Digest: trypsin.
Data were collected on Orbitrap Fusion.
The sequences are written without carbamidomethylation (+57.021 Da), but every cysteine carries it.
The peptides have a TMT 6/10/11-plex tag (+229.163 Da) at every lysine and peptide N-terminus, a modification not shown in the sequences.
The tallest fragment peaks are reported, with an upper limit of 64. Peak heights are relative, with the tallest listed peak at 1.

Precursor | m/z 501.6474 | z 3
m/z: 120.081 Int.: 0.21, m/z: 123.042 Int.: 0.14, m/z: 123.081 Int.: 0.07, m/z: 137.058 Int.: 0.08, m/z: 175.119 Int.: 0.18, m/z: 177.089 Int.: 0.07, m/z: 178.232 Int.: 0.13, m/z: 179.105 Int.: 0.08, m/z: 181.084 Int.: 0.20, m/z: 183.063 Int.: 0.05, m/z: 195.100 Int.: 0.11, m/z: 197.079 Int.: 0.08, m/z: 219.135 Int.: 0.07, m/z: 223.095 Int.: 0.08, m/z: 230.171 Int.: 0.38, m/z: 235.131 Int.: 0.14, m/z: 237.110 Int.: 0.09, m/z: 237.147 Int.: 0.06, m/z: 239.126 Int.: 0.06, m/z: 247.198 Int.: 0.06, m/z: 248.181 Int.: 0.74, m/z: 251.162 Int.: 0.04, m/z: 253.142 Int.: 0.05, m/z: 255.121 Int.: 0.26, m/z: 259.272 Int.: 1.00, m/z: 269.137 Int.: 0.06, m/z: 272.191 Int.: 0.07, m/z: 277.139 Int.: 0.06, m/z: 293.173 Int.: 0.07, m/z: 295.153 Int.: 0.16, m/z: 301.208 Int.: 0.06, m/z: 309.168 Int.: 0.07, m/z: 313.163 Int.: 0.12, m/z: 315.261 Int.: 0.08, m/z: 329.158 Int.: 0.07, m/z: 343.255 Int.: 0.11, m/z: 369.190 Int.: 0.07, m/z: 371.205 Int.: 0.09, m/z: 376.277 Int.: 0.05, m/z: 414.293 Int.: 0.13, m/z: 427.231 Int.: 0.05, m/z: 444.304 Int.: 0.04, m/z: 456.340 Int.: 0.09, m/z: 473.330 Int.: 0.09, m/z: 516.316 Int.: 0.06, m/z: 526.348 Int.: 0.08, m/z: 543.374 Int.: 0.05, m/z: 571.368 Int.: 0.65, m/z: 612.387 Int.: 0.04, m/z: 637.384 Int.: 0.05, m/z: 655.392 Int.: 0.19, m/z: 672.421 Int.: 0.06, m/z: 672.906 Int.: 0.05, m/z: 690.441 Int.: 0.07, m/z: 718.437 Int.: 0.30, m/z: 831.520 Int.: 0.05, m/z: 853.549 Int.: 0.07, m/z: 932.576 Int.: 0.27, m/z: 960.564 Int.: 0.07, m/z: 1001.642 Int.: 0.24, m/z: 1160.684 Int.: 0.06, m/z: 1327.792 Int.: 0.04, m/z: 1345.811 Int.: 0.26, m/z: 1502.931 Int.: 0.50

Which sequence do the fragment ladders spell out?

The precursor's neutral mass is 1501.920 Da, given m/z 501.6474 and charge 3+.

y ladder, read from the C-terminal end, beginning with water plus a proton (19.018):
y1 175.119: +156.101 = R
y3 444.304: +269.185 = a gap that fits L/I + R (order open)
y4 543.374: +99.070 = V
y5 672.421: +129.047 = E
y7 932.576: +260.155 = a gap that fits F + L/I (order open)
y9 1160.684: +228.108 = a gap that fits D + L/I, or E + V, or M + P (order open)
Gap between the last y ion and the whole peptide (MH+): 342.24 = L/I with the terminal +229.16

Here is the b series, read from the N-terminus and starting from a proton (1.007):
b1 343.255: +342.248 = L/I with the terminal +229.16
b2 456.340: +113.085 = L/I
b3 571.368: +115.028 = D
b4 718.437: +147.069 = F
b5 831.520: +113.083 = L/I
b6 960.564: +129.044 = E

These singly charged ions give only part of the sequence: LLDFLEV[269.185]R. Each L may be isoleucine.

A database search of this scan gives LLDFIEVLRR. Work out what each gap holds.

- LR: calculated 269.185, observed 269.185
The whole peptide comes to 1501.918 Da, against 1501.920 measured.

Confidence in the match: 99%
Explained peaks: 120.081 is imm F, 175.119 is y1, 230.171 is cleaved tag, 272.191 is y4++, 315.261 is a1, 343.255 is b1, 444.304 is y3, 456.340 is b2, 526.348 is y4-NH3, 543.374 is y4, 571.368 is b3, 655.392 is y5-NH3, 672.421 is y5, 690.441 is a4, 718.437 is b4, 831.520 is b5, 932.576 is y7, 960.564 is b6, 1160.684 is y9, 1502.931 is parent